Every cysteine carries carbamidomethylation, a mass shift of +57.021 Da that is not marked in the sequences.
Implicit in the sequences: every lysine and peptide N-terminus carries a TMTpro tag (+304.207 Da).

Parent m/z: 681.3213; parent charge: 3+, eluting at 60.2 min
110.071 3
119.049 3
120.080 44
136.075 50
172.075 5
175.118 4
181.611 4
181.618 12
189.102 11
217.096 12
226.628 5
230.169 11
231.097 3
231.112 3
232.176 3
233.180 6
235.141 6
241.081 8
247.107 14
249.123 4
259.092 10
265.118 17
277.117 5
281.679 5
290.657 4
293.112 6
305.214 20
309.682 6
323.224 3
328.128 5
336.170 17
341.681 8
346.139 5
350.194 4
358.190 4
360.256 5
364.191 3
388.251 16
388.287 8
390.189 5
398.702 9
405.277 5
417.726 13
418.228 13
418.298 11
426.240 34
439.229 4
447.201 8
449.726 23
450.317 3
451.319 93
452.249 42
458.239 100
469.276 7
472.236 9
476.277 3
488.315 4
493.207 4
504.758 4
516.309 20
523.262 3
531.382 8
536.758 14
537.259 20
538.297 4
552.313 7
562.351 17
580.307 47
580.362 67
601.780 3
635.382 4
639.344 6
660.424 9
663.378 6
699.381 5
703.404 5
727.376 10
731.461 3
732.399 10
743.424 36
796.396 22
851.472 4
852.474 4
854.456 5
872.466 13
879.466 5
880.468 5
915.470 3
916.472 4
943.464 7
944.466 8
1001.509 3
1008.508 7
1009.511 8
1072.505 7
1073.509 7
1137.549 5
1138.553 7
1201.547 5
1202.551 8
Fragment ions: {"451.319": "y1+ +K", "580.362": "y2+ +E", "743.424": "y3+ +Y", "872.466": "y4+ +E", "1001.509": "y5+ +E", "452.249": "b1+ +M(+15.99)", "580.307": "b2+ +Q", "727.376": "b3+ +F", "562.351": "y2-H2O+", "281.679": "y2-H2O++", "854.456": "y4-H2O+", "516.309": "b2-CH4SO+", "663.378": "b3-CH4SO+", "796.396": "b4-H3PO4+", "943.464": "b5-H3PO4+", "1072.505": "b6-H3PO4+", "1201.547": "b7-H3PO4+", "552.313": "a2+", "699.381": "a3+", "231.097": "int EE-CO", "241.081": "int EE-H2O", "249.123": "int FE-CO", "259.092": "int EE", "265.118": "int EY-CO", "277.117": "int FE", "293.112": "int EY", "120.080": "imm F", "136.075": "imm Y", "305.214": "intact tag", "944.466": "b5-H3PO4+ 13C", "1073.509": "b6-H3PO4+ 13C", "1202.551": "b7-H3PO4+ 13C"}
Likeliest peptide: M(+15.99)QFS(+79.97)FEEYEK
Certainty: 0.99
Calculated monoisotopic mass: 2040.9401 Da
Precursor mass error: +1.0 ppm
Backbone bonds with an ion: 8 of 9
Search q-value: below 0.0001
Taxon: Homo sapiens
Order taken from the database: S4-F5

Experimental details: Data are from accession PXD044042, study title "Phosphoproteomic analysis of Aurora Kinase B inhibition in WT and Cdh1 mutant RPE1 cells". The sample analysed here came from Homo sapiens. Recorded for this sample: strain: RPE1; material: cells; tmt mix: wild type and Cdh1 mutant, barasertib and untreated. Cleaved with trypsin. Mass spectrometer: Orbitrap Eclipse. Fragmentation method: HCD.